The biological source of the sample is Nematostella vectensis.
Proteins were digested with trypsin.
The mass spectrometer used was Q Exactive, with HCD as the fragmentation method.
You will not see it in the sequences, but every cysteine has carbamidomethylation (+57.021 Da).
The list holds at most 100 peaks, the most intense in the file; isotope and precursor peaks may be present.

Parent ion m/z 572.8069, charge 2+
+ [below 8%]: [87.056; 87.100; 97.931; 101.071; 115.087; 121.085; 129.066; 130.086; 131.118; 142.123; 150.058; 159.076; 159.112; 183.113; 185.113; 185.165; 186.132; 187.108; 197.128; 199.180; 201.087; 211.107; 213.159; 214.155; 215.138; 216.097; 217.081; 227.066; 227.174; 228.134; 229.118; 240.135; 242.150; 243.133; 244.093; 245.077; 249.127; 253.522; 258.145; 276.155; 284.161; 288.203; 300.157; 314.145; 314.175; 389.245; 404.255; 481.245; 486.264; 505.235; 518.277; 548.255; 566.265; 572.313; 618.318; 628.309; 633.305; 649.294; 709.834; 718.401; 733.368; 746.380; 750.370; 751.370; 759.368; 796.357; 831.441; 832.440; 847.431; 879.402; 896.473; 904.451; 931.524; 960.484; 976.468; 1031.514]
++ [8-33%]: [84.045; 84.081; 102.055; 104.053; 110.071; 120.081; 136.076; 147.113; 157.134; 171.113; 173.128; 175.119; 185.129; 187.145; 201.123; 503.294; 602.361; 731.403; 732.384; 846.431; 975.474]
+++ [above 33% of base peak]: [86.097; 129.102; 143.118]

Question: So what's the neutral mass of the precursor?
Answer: The value is 1143.599 Da, the product of (m/z − 1.00728) and 2.

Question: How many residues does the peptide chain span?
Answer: 10 residues.

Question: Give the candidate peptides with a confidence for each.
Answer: LAEVVDELEK (99%)

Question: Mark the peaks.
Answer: 86.097 (imm(L/I)) | 129.102 (y1-H2O) | 157.134 (a2) | 84.081 (imm(K-NH3)) | 185.129 (b2) | 102.055 (imm(E)) | 84.045 (imm(E-H2O)) | 147.113 (y1) | 732.384 (y6) | 633.305 (y5) | 130.086 (y1-NH3) | 87.100 (imm(L/I) M+1) | 389.245 (y3) | 960.484 (y8) | 276.155 (y2) | 831.441 (y7) | 258.145 (y2-H2O) | 314.175 (b3) | 1031.514 (y9) | 518.277 (y4) | 832.440 (y7 M+1) | 186.132 (b2 M+1)

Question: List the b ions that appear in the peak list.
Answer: b2 and b3.

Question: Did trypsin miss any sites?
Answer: Missed cleavages: none.

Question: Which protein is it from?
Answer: Ethylmalonyl-CoA decarboxylase (NEMVEDRAFT_v1g227269, A7SJU2), residues 18 to 27.

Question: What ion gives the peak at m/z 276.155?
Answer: m/z 276.155 = y2; the last 2 residues (EK), charge 1+.